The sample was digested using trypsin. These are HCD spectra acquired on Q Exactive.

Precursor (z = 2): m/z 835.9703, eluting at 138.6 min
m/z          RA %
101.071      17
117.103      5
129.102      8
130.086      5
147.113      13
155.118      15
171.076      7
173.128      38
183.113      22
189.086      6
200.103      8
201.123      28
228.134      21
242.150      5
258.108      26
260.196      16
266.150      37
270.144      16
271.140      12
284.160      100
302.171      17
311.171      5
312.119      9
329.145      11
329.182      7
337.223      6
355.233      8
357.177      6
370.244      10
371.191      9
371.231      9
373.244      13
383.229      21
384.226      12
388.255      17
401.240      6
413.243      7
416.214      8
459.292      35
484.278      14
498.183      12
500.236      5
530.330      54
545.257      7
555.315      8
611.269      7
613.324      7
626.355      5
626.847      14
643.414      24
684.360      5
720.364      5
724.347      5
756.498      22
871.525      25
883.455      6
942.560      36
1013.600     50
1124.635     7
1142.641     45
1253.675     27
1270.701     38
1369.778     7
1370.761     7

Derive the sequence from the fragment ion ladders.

The precursor sits at m/z 835.9703 with charge 2+, so the neutral mass is 1669.926 Da.

y ladder (C-terminus first), start = water + proton (19.018):
y1 147.113: +128.095 = K
y2 260.196: +113.083 = L/I
y3 388.255: +128.059 = Q
y4 459.292: +71.037 = A
y5 530.330: +71.038 = A
y6 643.414: +113.084 = L/I
y7 756.498: +113.084 = L/I
y8 871.525: +115.027 = D
y9 942.560: +71.035 = A
y10 1013.600: +71.040 = A
y11 1142.641: +129.041 = E
y12 1270.701: +128.060 = Q
y13 1369.778: +99.077 = V
Step from the final y ion to the whole peptide (MH+): 301.16 = a gap of unknown composition

b ions, from the N-terminus, starting at a proton (1.007):
b2 201.123: +200.116 = tentatively L/I + S, or T + V, order unknown
b3 302.171: +101.048 = T
b4 401.240: +99.069 = V

From these steps alone: <200.116>TVQEAADLLAAQLK. Mass does not tell L from I, so L stands for either.

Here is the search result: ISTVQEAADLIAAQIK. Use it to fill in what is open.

Gap 200.116 -> IS (200.116)
Its calculated mass is 1669.925 Da, and the precursor gives 1669.926.

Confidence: near certain, 99%
Fragment matches:
147.11 → y1 +K
260.20 → y2 +I
388.26 → y3 +Q
459.29 → y4 +A
530.33 → y5 +A
643.41 → y6 +I
756.50 → y7 +L
871.53 → y8 +D
942.56 → y9 +A
1013.60 → y10 +A
1142.64 → y11 +E
1270.70 → y12 +Q
1369.78 → y13 +V
201.12 → b2 +IS
302.17 → b3 +T
401.24 → b4 +V
129.10 → y1-H2O
130.09 → y1-NH3
370.24 → y3-H2O
371.23 → y3-NH3
1124.64 → y11-H2O
1253.68 → y12-NH3
626.85 → y12-H2O 2+
183.11 → b2-H2O
284.16 → b3-H2O
383.23 → b4-H2O
173.13 → a2
373.24 → a4
171.08 → int ST-H2O
189.09 → int ST
200.10 → int AQ
228.13 → int VQ
242.15 → int QI
258.11 → int QE
271.14 → int AAQ
311.17 → int TVQ-H2O
329.15 → int QEA
329.18 → int TVQ
357.18 → int VQE
371.19 → int AADL
384.23 → int IAAQ
416.21 → int STVQ
101.07 → immonium Q